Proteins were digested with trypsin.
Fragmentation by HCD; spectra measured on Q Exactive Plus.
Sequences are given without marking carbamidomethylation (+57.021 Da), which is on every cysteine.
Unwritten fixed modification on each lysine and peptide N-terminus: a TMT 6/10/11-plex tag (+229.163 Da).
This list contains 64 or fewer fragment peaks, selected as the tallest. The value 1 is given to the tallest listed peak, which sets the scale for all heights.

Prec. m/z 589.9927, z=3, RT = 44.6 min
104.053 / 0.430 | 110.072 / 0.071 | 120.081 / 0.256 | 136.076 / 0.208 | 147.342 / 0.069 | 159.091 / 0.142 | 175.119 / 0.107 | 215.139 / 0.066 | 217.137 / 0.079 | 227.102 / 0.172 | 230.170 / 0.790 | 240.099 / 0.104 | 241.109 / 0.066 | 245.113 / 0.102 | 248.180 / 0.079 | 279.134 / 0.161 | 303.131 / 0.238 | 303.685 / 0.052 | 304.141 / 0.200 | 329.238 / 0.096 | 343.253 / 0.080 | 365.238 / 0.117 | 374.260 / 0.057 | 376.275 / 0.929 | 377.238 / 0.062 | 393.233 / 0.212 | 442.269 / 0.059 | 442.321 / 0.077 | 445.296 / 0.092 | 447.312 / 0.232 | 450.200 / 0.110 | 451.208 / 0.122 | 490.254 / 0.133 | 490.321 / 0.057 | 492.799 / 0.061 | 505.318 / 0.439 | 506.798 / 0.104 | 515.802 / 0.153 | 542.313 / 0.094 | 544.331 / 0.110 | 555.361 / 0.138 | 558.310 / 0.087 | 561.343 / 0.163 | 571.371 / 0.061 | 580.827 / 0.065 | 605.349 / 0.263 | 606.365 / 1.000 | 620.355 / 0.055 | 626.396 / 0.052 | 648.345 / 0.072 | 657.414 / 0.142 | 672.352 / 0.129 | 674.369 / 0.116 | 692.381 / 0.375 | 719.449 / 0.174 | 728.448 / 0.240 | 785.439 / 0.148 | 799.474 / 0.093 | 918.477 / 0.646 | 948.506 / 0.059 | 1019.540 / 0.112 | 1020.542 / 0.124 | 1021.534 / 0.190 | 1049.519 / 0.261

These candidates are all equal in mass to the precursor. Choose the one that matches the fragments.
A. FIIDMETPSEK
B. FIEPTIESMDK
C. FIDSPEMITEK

The answer is C. Matched ions (b and y): 4 for A, 3 for B and 11 for C.

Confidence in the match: secure
Annotated peaks: y1 (376.28), y2 (505.32), y3 (606.37), y3^2+ (303.69), y4 (719.45), b1 (377.24), b2 (490.32), b3 (605.35), b4 (692.38), b6 (918.48), b7 (1049.52), b4-H2O (674.37), internal IT (215.14), internal PE (227.10), M immonium (104.05), F immonium (120.08), whole tag (230.17)